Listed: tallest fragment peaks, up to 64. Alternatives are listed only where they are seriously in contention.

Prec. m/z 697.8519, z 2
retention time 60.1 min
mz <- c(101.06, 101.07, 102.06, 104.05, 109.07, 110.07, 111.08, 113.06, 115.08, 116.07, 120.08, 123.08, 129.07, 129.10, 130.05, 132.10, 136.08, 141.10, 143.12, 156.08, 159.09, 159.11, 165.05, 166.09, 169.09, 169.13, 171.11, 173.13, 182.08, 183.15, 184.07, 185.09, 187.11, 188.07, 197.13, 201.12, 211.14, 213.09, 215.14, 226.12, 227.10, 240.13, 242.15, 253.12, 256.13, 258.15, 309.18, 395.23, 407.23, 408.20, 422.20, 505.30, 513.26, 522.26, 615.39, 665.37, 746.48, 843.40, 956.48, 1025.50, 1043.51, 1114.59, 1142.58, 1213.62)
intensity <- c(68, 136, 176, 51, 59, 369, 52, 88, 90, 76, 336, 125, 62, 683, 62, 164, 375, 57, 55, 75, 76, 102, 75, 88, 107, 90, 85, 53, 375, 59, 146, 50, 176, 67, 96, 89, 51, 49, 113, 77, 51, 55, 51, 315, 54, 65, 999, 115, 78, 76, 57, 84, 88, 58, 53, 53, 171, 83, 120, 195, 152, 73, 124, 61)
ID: SNEERNLLSVAY [90%]
Mods: none
Formula: C59H95N17O22
Calculated monoisotopic mass: 1393.6838 Da
Error: +3.9 ppm
Matched intensity: 30%
Bond coverage: 5 of 11
Residues whose order the peaks leave open: S1-L7
What each peak is: {"102.06": "imm E", "136.08": "imm Y", "182.08": "y1", "184.07": "b2-H2O", "240.13": "int SVA-H2O", "253.12": "y2", "258.15": "int SVA", "422.20": "b7²⁺", "513.26": "b9-H2O²⁺", "522.26": "b9²⁺", "843.40": "b7", "956.48": "b8", "1025.50": "b9-H2O", "1043.51": "b9", "1114.59": "a10", "1142.58": "b10", "1213.62": "b11"}

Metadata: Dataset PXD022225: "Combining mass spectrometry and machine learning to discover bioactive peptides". Sample source (organism): Mus musculus. Conditions of this sample: material: brain; strain: C57BL/KS; genotype: Lepr db/+; health: lean control; time: age 15 weeks. Digestion: none; peptides measured without protease treatment. Method used for fragmentation: HCD.